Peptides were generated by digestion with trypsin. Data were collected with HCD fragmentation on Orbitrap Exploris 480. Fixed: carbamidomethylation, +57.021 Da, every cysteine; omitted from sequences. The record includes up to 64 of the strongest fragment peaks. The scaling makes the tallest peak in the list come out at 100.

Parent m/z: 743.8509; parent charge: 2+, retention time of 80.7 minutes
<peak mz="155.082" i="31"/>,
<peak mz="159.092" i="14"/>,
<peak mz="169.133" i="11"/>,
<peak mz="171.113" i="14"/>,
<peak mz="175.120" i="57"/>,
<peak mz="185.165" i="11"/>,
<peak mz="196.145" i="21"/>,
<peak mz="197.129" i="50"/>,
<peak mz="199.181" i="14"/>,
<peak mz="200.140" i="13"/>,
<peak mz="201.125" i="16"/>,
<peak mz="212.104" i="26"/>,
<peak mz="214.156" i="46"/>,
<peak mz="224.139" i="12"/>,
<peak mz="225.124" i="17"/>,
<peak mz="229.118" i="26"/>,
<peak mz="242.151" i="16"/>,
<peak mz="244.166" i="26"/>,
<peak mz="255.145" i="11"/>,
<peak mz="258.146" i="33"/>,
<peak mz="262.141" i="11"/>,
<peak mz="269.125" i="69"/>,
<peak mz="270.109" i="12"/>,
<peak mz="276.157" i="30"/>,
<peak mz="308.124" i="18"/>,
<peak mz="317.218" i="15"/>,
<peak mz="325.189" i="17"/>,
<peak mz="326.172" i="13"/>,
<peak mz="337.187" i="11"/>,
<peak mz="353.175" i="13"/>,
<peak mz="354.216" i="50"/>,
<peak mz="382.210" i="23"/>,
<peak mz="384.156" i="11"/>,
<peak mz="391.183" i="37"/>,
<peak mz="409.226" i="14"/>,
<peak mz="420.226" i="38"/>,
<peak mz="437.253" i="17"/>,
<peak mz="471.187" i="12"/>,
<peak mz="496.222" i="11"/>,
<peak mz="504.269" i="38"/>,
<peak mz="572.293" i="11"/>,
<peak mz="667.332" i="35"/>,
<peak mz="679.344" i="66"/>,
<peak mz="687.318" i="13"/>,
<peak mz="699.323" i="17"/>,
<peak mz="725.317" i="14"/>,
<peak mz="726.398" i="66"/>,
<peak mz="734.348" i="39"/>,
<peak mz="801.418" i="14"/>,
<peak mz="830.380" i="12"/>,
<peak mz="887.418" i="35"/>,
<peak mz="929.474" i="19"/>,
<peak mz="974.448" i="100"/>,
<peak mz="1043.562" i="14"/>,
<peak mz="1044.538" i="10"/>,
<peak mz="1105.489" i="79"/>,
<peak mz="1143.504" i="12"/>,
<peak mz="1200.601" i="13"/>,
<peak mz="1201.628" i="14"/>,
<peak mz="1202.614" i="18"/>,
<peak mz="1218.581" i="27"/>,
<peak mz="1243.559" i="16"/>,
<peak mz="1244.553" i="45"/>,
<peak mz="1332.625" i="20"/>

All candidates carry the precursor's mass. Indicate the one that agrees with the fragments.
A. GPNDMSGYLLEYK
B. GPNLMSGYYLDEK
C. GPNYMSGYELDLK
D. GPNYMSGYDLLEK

Option B.

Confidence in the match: 99%
Peak annotations: 155.082 -> b2 | 258.146 -> y2-H2O | 269.125 -> b3 | 276.157 -> y2 | 308.124 -> int(SGY) | 325.189 -> int(PNL) | 354.216 -> a4 | 382.210 -> b4 | 384.156 -> int(GYY) | 391.183 -> y3 | 471.187 -> int(SGYY) | 496.222 -> b5-NH3 | 504.269 -> y4 | 667.332 -> y5 | 887.418 -> y7 | 974.448 -> y8 | 1105.489 -> y9 | 1218.581 -> y10 | 1332.625 -> y11